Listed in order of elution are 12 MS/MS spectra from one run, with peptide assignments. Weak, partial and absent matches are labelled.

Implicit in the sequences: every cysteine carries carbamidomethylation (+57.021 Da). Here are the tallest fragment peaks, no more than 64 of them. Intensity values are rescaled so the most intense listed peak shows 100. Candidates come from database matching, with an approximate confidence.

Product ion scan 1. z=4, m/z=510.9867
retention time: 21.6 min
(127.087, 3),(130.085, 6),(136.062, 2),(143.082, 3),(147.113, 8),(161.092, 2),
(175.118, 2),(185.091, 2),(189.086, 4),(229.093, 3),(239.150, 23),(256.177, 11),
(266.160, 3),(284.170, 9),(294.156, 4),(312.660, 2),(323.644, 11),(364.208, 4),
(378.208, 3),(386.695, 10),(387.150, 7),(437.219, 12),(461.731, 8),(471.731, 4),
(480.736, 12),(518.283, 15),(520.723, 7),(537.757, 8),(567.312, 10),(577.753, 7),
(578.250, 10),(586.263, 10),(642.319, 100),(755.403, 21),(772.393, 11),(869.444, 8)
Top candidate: VRPSSDLNNSTGQS[Phospho]PHHK, secure, 98%
Bonds covered: 7 of 17
From protein: MAP/microtubule affinity-regulating kinase 3 (MARK3, P27448)
Location: 387-404
Protein's organism: Homo sapiens
Neutral mass: 2039.918 Da
Stretches of unproven order: V1-R2, P3-D6, N9-S14, P15-H16
Fragment ions: 130.085 y(1)-NH3; 147.113 y(1); 161.092 int(ST-CO); 185.091 int(PS); 189.086 int(ST); 229.093 int(NN); 239.150 b(2)-NH3; 256.177 b(2); 266.160 y(2)-H2O; 284.170 y(2); 294.156 y(5)-H3PO4^2; 312.660 b(6)-H2O^2; 378.208 b(7)^2; 386.695 y(7)-H3PO4^2; 387.150 int(PSSD); 437.219 y(8)-H3PO4^2; 480.736 y(9)-H3PO4^2; 518.283 y(4); 520.723 y(9)-H2O^2; 537.757 y(10)-H3PO4^2; 642.319 b(6); 755.403 b(7); 869.444 b(8)

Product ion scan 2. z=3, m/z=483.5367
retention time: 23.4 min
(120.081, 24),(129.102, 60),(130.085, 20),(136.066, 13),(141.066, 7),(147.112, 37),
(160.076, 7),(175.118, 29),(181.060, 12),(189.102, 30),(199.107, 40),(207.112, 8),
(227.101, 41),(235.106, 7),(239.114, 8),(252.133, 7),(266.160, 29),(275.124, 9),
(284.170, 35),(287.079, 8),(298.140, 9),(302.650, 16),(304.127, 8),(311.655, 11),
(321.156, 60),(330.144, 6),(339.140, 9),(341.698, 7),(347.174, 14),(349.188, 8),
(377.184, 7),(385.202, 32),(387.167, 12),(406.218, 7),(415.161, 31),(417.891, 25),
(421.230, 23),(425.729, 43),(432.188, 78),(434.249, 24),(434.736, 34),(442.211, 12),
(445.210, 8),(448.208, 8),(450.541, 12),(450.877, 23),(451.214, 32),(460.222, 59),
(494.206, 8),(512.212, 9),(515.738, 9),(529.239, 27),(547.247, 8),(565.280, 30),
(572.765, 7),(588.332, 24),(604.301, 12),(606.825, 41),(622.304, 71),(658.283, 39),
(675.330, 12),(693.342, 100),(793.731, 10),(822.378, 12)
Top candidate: SFS[Phospho]QPEAGGSHHK, favoured, 75% or S[Phospho]FSQPEAGGSHHK, outside chance, 25%
Same sequence; the site is what is uncertain.
From protein: Heterogeneous nuclear ribonucleoprotein L-like (HNRNPLL, Q8WVV9)
Location: 59-71
Protein's organism: Homo sapiens
Neutral mass: 1447.588 Da
Fragment ions (best match): 120.081 imm F; 129.102 y(1)-H2O; 130.085 y(1)-NH3; 147.112 y(1); 199.107 int(PE-CO); 207.112 a(2); 227.101 int(PE); 235.106 b(2); 266.160 y(2)-H2O; 275.124 int(HH); 284.170 y(2); 298.140 int(PEA); 302.650 y(6)-H2O^2; 304.127 b(3)-H3PO4; 311.655 y(6)^2; 339.140 int(GGSH); 347.174 y(7)^2; 421.230 y(3); 432.188 b(4)-H3PO4; 450.877 precursor-H3PO4^3; 451.214 y(9)-H2O^2; 460.222 y(9)^2; 515.738 y(10)-NH3^2; 529.239 b(5)-H3PO4; 565.280 y(5); 622.304 y(6); 658.283 b(6)-H3PO4; 675.330 y(7)-H2O; 693.342 y(7); 822.378 y(8)

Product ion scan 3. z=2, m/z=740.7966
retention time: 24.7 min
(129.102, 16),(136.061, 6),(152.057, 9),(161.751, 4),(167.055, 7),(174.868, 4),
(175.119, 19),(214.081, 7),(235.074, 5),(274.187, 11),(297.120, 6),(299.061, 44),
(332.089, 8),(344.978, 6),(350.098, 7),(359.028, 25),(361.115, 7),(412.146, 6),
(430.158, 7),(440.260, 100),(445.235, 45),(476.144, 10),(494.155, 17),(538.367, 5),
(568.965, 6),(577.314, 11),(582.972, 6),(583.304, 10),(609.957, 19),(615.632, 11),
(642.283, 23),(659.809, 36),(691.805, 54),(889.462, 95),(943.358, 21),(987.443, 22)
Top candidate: SGSM[Oxidation]DPSGAHPS[Phospho]VR, probable, 90%
Bonds covered: 4 of 13
From protein: KH domain-containing, RNA-binding, signal transduction-associated protein 1 (KHDRBS1, Q07666)
Location: 18-31
Protein's organism: Homo sapiens
Neutral mass: 1479.579 Da
Stretches of unproven order: S1-D5, P6-H10, P11-S12
Fragment ions: 175.119 y(1); 214.081 b(3)-H2O; 235.074 int(SM[Oxidation]); 274.187 y(2); 361.115 b(4)-H2O; 430.158 b(5)-CH4SO; 440.260 y(4)-H3PO4; 445.235 y(9)-H3PO4^2; 476.144 b(5)-H2O; 494.155 b(5); 577.314 y(5)-H3PO4; 691.805 precursor-H3PO4^2; 889.462 y(9)-H3PO4; 943.358 b(10); 987.443 y(9)

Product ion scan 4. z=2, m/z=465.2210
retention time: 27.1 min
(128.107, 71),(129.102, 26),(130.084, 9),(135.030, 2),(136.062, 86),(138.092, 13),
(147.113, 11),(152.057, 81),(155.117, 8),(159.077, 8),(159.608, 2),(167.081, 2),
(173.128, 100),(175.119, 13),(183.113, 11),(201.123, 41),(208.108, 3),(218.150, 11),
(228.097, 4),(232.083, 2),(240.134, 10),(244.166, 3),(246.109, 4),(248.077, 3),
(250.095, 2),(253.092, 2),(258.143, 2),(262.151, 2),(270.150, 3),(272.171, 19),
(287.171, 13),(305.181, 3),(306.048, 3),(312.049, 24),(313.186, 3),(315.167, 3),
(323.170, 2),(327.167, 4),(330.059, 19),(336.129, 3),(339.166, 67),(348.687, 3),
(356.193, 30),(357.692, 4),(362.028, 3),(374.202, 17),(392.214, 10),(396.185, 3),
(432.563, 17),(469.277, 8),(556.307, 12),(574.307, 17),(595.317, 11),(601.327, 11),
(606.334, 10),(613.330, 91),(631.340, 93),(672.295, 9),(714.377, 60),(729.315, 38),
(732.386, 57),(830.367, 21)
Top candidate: VTGS[Phospho]LSSAK, probable, 90% or VTGSLS[Phospho]SAK, outside chance, 5%
Same sequence; the site is what is uncertain.
Bonds covered: 7 of 8
From protein: Flap endonuclease 1 (FEN1, P39748)
Location: 346-354
Protein's organism: Homo sapiens
Neutral mass: 928.427 Da
Stretches of unproven order: S4-L5
Fragment ions (best match): 129.102 y(1)-H2O; 130.084 y(1)-NH3; 147.113 y(1); 173.128 a(2); 183.113 b(2)-H2O; 201.123 b(2); 218.150 y(2); 228.097 int(SSA-H2O); 240.134 b(3)-H2O; 246.109 int(SSA); 258.143 b(3); 287.171 y(3)-H2O; 305.181 y(3); 327.167 b(4)-H3PO4; 374.202 y(4)-H2O; 392.214 y(4); 631.340 y(7)-H3PO4; 672.295 y(6); 729.315 y(7); 732.386 y(8)-H3PO4; 830.367 y(8)

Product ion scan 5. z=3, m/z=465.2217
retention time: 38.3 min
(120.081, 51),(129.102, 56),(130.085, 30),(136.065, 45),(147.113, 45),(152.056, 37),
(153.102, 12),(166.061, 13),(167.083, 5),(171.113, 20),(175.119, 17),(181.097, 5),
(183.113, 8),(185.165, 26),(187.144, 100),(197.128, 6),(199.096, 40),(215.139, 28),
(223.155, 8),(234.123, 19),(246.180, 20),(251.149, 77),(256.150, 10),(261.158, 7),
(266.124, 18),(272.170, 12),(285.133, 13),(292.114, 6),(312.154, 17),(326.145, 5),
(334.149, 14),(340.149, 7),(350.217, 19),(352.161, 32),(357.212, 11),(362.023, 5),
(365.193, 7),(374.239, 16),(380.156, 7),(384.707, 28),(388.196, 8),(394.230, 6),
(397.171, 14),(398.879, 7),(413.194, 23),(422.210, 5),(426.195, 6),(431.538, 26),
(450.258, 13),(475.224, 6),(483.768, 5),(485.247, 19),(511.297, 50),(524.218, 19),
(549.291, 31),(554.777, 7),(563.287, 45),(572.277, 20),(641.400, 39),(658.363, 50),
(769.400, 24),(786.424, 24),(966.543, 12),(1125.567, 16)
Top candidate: T[Phospho]PSEIQFHQVK, uncertain, 55% or TPS[Phospho]EIQFHQVK, uncertain, 40%
Same sequence; the site is what is uncertain.
From protein: Mitogen-activated protein kinase kinase kinase kinase 2 (MAP4K2, Q12851)
Location: 326-336
Protein's organism: Homo sapiens
Neutral mass: 1392.643 Da
Fragment ions (best match): 120.081 imm F; 129.102 y(1)-H2O; 130.085 y(1)-NH3; 147.113 y(1); 181.097 b(2)-H3PO4; 246.180 y(2); 256.150 y(4)^2; 357.212 y(3)-NH3; 365.193 int(HQV); 374.239 y(3); 397.171 b(4)-H3PO4; 413.194 int(QFH); 450.258 y(7)^2; 511.297 y(4); 549.291 y(9)-H2O^2; 658.363 y(5); 769.400 y(6)-NH3; 786.424 y(6)

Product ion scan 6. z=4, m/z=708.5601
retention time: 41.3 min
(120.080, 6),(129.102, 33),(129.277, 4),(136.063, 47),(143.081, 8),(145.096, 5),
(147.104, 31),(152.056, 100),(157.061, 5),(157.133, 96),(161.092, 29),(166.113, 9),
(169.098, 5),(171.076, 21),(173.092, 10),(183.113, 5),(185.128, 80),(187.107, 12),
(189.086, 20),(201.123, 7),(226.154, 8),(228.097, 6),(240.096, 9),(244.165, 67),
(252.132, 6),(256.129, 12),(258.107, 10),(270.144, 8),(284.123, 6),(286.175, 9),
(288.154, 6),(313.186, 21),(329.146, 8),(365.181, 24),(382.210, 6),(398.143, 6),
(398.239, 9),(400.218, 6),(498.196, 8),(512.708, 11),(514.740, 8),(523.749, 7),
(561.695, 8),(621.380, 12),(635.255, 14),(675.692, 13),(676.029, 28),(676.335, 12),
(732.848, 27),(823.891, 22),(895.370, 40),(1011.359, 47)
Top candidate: LATSSASSQSHTFISSVESECHSS[Phospho]PK, probable, 85%
Bonds covered: 7 of 25
From protein: Serine/threonine-protein kinase greatwall (MASTL, Q96GX5)
Location: 297-322
Protein's organism: Homo sapiens
Neutral mass: 2830.211 Da
Stretches of unproven order: L1-A2, S4-E18, S19-E20, S23-S24, P25-K26
Fragment ions: 120.080 imm F; 129.102 y(1)-H2O; 157.133 a(2); 185.128 b(2); 226.154 y(2)-H2O; 244.165 y(2); 270.144 int(ISS-H2O); 286.175 b(3); 288.154 int(ISS); 313.186 y(3)-H3PO4; 398.143 y(6)^2; 400.218 y(4)-H3PO4; 498.196 y(4); 561.695 y(9)-H2O^2; 635.255 y(5); 1011.359 y(8)

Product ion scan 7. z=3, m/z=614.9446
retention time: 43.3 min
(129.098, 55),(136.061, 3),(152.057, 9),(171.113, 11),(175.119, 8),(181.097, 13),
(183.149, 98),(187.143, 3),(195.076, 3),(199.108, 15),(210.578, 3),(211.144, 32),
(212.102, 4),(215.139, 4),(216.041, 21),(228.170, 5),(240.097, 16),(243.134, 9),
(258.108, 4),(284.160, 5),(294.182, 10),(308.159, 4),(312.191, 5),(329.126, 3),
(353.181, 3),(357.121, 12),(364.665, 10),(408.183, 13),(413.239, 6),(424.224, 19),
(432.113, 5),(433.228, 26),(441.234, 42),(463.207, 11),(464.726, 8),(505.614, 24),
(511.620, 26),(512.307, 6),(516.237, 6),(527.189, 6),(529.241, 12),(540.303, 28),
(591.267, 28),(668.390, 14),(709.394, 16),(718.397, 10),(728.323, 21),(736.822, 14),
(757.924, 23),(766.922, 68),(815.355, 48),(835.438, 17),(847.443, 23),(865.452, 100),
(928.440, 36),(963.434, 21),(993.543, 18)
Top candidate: EQLY[Phospho]STILSHQCQR, uncertain, 55% or EQLYS[Phospho]TILSHQCQR, outside chance, 35% or EQLYST[Phospho]ILSHQCQR, outside chance, 5%
Same sequence; the site is what is uncertain.
From protein: G-protein-signaling modulator 3 (GPSM3, Q9Y4H4)
Location: 105-118
Protein's organism: Homo sapiens
Neutral mass: 1841.812 Da
Fragment ions (best match): 175.119 y(1); 216.041 imm Y(ph); 240.097 b(2)-H2O; 258.108 b(2); 353.181 b(3)-H2O; 364.665 y(5)^2; 408.183 y(6)^2; 432.113 int(Y[Phospho]ST); 463.207 y(3); 464.726 y(7)^2; 529.241 y(12)^3; 591.267 y(4); 728.323 y(5); 736.822 y(11)^2; 815.355 y(6); 928.440 y(7)

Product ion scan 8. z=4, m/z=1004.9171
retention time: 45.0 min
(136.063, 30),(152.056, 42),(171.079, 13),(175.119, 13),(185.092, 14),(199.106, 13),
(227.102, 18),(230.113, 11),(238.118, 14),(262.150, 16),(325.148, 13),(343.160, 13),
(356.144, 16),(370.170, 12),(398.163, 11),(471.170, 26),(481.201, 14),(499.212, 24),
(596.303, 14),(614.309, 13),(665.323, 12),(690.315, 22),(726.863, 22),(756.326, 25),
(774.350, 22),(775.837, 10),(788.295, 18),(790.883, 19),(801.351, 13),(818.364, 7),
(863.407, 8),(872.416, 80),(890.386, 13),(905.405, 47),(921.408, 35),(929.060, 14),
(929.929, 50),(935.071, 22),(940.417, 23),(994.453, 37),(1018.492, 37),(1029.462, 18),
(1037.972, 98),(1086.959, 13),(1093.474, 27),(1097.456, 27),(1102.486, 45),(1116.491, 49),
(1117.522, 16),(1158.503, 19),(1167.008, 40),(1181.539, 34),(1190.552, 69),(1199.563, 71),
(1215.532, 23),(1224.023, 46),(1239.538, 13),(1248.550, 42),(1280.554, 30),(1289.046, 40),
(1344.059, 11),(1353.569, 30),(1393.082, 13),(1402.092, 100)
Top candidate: TGPTSGLCPSASPEEDEESEDYQNS[Phospho]ASIHQWRESR, uncertain, 50% or TGPTSGLCPSASPEEDEESEDYQNSAS[Phospho]IHQWRESR, outside chance, 35%
Same sequence; the site is what is uncertain.
From protein: Linker for activation of T-cells family member 2 (LAT2, Q9GZY6)
Location: 172-206
Protein's organism: Homo sapiens
Neutral mass: 4015.639 Da
Fragment ions (best match): 175.119 y(1); 185.092 int(PS); 199.106 int(PT); 227.102 int(PE); 238.118 b(3)-H2O; 262.150 y(2); 343.160 int(GPTS); 356.144 int(PEE); 471.170 int(PEED); 596.303 b(7)-H2O; 614.309 b(7); 726.863 y(12)-H3PO4^2; 756.326 b(8)-H2O; 774.350 b(8); 775.837 y(12)^2; 790.883 y(13)-H3PO4^2; 872.416 y(14)-H3PO4^2; 921.408 y(14)^2; 929.929 y(15)-H3PO4^2; 940.417 b(10)-H2O; 994.453 y(16)-H3PO4^2; 1029.462 b(11); 1037.972 y(17)-H3PO4^2; 1086.959 y(17)^2; 1102.486 y(18)-H3PO4^2; 1116.491 b(12); 1167.008 y(19)-H3PO4^2; 1289.046 y(21)-H3PO4^2; 1353.569 y(22)-H3PO4^2; 1402.092 y(23)-H3PO4^2

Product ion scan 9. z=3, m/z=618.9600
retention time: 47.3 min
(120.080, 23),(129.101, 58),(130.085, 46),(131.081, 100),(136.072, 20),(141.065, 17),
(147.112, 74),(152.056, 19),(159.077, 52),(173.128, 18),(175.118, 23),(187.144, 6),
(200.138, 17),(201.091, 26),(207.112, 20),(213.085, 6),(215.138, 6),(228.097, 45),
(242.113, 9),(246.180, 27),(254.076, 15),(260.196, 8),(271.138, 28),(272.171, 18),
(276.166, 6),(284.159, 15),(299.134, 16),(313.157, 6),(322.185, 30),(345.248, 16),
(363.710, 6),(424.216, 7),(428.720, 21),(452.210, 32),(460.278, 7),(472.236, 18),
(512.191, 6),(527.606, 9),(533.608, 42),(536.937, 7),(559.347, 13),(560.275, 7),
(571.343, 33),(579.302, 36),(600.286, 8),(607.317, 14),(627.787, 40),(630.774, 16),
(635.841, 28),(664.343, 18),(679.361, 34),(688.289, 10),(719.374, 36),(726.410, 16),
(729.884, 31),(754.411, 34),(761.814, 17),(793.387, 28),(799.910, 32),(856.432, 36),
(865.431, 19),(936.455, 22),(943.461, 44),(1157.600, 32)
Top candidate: SAS[Phospho]ATSLTLSHCVDVVK, probable, 95%
Bonds covered: 13 of 16
From protein: Protein Atg16l2 (ATG16L2, Q8NAA4)
Location: 276-292
Protein's organism: Homo sapiens
Neutral mass: 1853.858 Da
Stretches of unproven order: S1-A2, S3-A4, T8-L9
Fragment ions: 129.101 y(1)-H2O; 130.085 y(1)-NH3; 131.081 a(2); 141.065 b(2)-H2O; 147.112 y(1); 159.077 b(2); 173.128 y(3)^2; 187.144 int(LT-CO); 215.138 int(LT); 228.097 b(3)-H3PO4; 246.180 y(2); 299.134 b(4)-H3PO4; 345.248 y(3); 428.720 y(7)^2; 460.278 y(4); 472.236 y(8)^2; 512.191 int(HCVD); 559.347 y(5); 579.302 y(10)^2; 635.841 y(11)^2; 679.361 y(12)^2; 719.374 y(6); 729.884 y(13)^2; 799.910 y(15)-H3PO4^2; 856.432 y(7); 943.461 y(8); 1157.600 y(10)

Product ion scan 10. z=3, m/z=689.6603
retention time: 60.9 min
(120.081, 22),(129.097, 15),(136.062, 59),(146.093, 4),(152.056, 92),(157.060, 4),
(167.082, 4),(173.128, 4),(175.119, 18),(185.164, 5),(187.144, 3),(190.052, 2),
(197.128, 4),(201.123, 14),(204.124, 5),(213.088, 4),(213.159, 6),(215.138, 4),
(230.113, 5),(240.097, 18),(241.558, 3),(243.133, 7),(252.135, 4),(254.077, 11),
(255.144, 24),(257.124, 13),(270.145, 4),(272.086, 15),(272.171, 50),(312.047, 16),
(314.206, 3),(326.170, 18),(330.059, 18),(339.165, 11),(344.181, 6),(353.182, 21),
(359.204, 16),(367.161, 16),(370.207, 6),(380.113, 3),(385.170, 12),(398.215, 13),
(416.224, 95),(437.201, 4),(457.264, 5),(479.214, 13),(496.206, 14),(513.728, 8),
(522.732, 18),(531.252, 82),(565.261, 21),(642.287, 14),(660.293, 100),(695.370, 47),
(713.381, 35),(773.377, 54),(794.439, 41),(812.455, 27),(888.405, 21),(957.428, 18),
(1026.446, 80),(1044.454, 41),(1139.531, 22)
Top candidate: QQLETLVLSS[Phospho]DLEDGSPR, probable, 95%
Bonds covered: 12 of 17
From protein: Caspase recruitment domain-containing protein 9 (CARD9, Q9H257)
Location: 416-433
Protein's organism: Homo sapiens
Neutral mass: 2065.959 Da
Stretches of unproven order: E4-L6, L8-S10
Fragment ions: 173.128 int(LS-CO); 175.119 y(1); 185.164 int(LV-CO); 187.144 int(TL-CO); 197.128 int(TL-H2O); 201.123 int(LS); 213.159 int(LV); 215.138 int(TL); 240.097 b(2)-NH3; 243.133 int(LE); 255.144 y(2)-NH3; 257.124 b(2); 272.171 y(2); 314.206 int(TLV); 326.170 int(LET-H2O); 344.181 int(LET); 353.182 b(3)-NH3; 359.204 y(3); 370.207 b(3); 398.215 y(4)-H2O; 416.224 y(4); 457.264 int(LETL); 479.214 y(9)-H3PO4^2; 522.732 y(10)-H3PO4^2; 531.252 y(5); 642.287 y(6)-H2O; 660.293 y(6); 695.370 b(6)-H2O; 713.381 b(6); 773.377 y(7); 794.439 b(7)-H2O; 812.455 b(7); 888.405 y(8); 957.428 y(9)-H3PO4; 1044.454 y(10)-H3PO4

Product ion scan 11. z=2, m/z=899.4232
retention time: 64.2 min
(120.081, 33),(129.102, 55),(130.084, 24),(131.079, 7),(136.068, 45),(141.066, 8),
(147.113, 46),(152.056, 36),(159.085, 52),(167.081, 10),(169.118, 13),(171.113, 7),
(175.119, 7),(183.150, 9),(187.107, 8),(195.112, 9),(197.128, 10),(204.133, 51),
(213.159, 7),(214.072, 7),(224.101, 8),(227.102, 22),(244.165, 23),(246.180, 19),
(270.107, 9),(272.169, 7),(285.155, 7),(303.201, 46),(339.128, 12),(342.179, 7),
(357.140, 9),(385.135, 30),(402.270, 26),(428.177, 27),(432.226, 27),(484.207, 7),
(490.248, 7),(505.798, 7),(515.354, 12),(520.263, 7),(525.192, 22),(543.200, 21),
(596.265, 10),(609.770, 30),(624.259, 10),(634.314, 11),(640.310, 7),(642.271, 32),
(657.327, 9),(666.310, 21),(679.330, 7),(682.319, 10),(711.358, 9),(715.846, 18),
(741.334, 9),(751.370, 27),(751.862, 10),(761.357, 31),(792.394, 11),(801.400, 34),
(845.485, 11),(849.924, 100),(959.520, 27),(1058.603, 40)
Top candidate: S[Phospho]ATDADVVNSGWLVVGK, probable, 85% or SAT[Phospho]DADVVNSGWLVVGK, outside chance, 10%
Same sequence; the site is what is uncertain.
Bonds covered: 8 of 16
From protein: Golgi-specific brefeldin A-resistance guanine nucleotide exchange factor 1 (GBF1, Q92538)
Location: 1336-1352
Protein's organism: Homo sapiens
Neutral mass: 1796.832 Da
Stretches of unproven order: S1-V7, S10-W12
Fragment ions (best match): 129.102 y(1)-H2O; 130.084 y(1)-NH3; 141.066 b(2)-H3PO4; 147.113 y(1); 187.107 y(2)-NH3; 204.133 y(2); 303.201 y(3); 357.140 b(4)-H3PO4; 402.270 y(4); 428.177 b(5)-H3PO4; 515.354 y(5); 543.200 b(6)-H3PO4; 642.271 b(7)-H3PO4; 741.334 b(8)-H3PO4; 845.485 y(8); 959.520 y(9); 1058.603 y(10)

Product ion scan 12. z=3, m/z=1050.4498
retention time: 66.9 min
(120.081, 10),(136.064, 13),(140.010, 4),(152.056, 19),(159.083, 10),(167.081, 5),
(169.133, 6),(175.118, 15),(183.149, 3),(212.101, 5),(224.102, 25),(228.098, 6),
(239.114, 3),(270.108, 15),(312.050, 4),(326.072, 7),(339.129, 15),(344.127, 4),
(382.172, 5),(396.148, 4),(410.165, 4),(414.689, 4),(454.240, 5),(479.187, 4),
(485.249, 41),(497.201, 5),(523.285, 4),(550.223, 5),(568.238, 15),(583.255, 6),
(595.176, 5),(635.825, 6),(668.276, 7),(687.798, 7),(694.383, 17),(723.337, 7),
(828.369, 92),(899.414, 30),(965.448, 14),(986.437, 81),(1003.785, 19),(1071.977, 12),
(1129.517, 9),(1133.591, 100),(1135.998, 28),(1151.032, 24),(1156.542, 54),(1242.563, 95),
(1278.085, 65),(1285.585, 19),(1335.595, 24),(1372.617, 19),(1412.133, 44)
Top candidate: TGS[Phospho]PGDAPERPPLCDFSEGLSAPMDFYR, probable, 85% or T[Phospho]GSPGDAPERPPLCDFSEGLSAPMDFYR, outside chance, 5%
Same sequence; the site is what is uncertain.
Bonds covered: 13 of 27
From protein: Pleckstrin homology domain-containing family M member 2 (PLEKHM2, Q8IWE5)
Location: 439-466
Protein's organism: Homo sapiens
Neutral mass: 3148.328 Da
Stretches of unproven order: T1-S3, P4-G5, P8-E9, R10-F16, G19-L20, P23-D25, F26-Y27
Fragment ions (best match): 120.081 imm F; 175.118 y(1); 228.098 b(3)-H3PO4; 270.108 int(PGD); 326.072 b(3); 344.127 int(PMD); 382.172 b(5)-H3PO4; 414.689 y(6)^2; 454.240 int(APER); 485.249 y(3); 497.201 b(6)-H3PO4; 568.238 b(7)-H3PO4; 583.255 y(4)-NH3; 595.176 b(6); 828.369 y(6); 899.414 y(7); 986.437 y(8); 1129.517 y(19)^2; 1156.542 y(10); 1242.563 y(21)^2; 1278.085 y(22)^2; 1285.585 y(11); 1335.595 y(23)^2; 1372.617 y(12)

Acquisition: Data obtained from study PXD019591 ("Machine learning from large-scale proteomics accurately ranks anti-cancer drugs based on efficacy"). The sample was prepared from Homo sapiens. The sample was digested using trypsin. What were the spectra measured on? Q Exactive Plus.